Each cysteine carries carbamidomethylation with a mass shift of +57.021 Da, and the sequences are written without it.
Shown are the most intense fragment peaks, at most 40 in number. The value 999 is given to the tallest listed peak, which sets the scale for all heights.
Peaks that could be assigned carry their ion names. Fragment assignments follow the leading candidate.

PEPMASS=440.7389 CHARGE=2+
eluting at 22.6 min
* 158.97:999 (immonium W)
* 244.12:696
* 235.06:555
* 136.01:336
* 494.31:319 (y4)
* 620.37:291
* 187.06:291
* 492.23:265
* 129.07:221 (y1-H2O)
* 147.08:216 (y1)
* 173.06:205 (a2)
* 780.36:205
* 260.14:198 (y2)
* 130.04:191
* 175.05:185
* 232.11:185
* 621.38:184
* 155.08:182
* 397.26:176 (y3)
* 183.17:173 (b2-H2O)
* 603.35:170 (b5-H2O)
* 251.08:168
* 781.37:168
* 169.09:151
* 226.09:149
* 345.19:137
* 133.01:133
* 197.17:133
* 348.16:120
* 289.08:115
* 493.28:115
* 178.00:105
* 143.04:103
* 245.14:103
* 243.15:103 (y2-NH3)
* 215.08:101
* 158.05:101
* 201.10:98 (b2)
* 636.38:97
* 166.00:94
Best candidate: EAWPHLK - confident, 98%
PTMs: none
Chemical formula: C42H61N11O10
Theoretical neutral mass: 879.4603 Da
Mass error: +3.4 ppm
Neutral mass: 879.463 Da
Residues the ladder does not order: E1-A2

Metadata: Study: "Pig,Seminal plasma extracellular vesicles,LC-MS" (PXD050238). Organism: Sus scrofa domesticus. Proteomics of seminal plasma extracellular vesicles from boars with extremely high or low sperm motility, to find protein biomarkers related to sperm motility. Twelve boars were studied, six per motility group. Extracellular vesicles isolated from seminal plasma by differential ultracentrifugation and 0.22 µm filtration; lysed in 8 M urea, reduced, alkylated, trypsin-digested by FASP; C18 nano-LC with 12-step separation on Orbitrap Fusion, data-dependent MS/MS. Sample details: strain: Yorkshire; material: seminal plasma extracellular vesicles; extract: ultracentrifugation-isolated vesicles, urea lysis, FASP trypsin digest. The protease here was trypsin. Note that the data were acquired on Orbitrap Fusion with HCD fragmentation. Fragments were measured at unit resolution, so match them within 0.5 m/z.